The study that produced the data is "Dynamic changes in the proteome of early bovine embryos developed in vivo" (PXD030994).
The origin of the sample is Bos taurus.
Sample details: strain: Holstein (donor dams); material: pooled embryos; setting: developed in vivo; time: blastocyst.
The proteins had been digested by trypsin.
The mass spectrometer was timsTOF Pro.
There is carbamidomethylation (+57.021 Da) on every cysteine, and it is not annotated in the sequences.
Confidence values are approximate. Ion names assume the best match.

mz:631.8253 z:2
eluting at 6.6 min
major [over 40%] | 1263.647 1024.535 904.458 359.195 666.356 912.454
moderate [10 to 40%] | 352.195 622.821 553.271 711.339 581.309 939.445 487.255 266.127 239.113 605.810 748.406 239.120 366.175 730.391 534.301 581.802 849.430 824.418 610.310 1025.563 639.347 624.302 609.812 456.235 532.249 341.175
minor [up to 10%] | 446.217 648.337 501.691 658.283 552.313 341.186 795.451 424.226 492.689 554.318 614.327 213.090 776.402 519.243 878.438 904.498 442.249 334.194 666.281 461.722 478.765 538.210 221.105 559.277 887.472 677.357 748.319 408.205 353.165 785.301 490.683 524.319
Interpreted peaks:
- 359.20: y_3+ +PDK
- 487.26: y_4+ +Q
- 624.30: y_5+ +H
- 711.34: y_6+ +S
- 824.42: y_7+ +L
- 456.24: y_8++ +S
- 1024.54: y_9+ +L
- 581.31: y_10++ +H
- 239.11: b_2+ +TH
- 352.20: b_3+ +L
- 552.31: b_5+ +SL
- 639.35: b_6+ +S
- 776.40: b_7+ +H
- 904.46: b_8+ +Q
- 341.19: y_3-H2O+
- 221.11: b_2-H2O+
- 534.30: b_5-H2O+
- 524.32: a_5+
- 748.41: a_7+
- 622.82: prec-H2O++
Rank 1: THLSLSHQPDK, 0.99
PTMs: none
Calculated monoisotopic mass: 1261.6415 Da
Error: -4.3 ppm
Explained intensity: 44%
Bond coverage: 8 of 10
Protein's organism: Bos taurus
Precursor neutral mass: 1261.636 Da
Residues the ladder does not order: P9-K11